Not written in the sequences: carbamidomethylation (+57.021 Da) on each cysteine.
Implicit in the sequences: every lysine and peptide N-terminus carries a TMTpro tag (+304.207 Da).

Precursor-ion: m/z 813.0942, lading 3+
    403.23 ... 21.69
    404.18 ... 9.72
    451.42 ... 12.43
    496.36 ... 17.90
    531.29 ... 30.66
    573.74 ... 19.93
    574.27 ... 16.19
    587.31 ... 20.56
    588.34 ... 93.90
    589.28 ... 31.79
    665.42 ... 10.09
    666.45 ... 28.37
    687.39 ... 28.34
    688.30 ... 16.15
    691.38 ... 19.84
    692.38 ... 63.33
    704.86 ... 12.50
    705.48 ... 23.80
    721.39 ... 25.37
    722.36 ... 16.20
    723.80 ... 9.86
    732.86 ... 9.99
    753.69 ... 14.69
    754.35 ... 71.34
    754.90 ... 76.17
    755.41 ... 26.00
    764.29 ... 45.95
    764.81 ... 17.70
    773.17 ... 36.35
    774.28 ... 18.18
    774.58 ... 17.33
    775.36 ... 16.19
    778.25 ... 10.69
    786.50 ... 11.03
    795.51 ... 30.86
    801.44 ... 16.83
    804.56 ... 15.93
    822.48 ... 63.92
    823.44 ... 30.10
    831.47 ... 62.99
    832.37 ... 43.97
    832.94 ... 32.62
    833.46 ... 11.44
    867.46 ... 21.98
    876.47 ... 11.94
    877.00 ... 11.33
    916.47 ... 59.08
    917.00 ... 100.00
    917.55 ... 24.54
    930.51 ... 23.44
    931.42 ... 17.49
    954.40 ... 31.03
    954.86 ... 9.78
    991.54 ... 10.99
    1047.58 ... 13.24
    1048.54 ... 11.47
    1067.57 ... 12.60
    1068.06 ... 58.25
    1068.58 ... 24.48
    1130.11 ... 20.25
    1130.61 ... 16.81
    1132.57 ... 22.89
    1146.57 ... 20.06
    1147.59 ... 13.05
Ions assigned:
mz,ion
403.23,y3
531.29,y4
588.34,y5
687.39,y6
831.47,y8
930.51,y9
721.39,b3
822.48,b4
1047.58,b7
1146.57,b8
704.86,b10(2+)
754.35,b11(2+)
954.40,b16(2+)
1068.06,b18(2+)
1132.57,b19(2+)
916.47,b15-H2O(2+)
589.28,y5 isotope
688.30,y6 isotope
823.44,b4 isotope
931.42,y9 isotope
1147.59,b8 isotope
Best hit: ETWTPGAVFDVVGSVGQVER [high]
PTMs: only the fixed ones
Explained intensity: 43%
Bond coverage: 13 of 19
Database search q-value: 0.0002
From protein: Phosphoribosylformylglycinamidine cyclo-ligase (purM, A0A291QBQ2)

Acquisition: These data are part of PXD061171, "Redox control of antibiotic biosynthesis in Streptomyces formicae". Material from Streptomyces formicae was analysed. The sample: material: whole-cell biomass; medium: SFM agar; time: 5 days growth. Protease: trypsin. The peptide ions were fragmented by CID; the mass spectrometer was Orbitrap Eclipse. Low-resolution MS/MS; allow 0.5 m/z on fragment masses.